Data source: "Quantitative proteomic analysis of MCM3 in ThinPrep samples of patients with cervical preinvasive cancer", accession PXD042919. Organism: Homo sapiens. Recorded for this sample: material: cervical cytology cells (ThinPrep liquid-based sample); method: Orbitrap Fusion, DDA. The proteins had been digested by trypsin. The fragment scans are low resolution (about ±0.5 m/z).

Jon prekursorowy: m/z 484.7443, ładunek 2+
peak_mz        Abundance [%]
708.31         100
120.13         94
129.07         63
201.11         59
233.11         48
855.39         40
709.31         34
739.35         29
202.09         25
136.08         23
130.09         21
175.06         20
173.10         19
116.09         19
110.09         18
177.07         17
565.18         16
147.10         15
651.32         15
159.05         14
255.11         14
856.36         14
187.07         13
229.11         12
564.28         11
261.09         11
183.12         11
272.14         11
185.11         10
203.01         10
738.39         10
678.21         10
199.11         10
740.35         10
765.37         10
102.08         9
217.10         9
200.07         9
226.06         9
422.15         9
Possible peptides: no peptide assigned
Neutral mass: 967.474 Da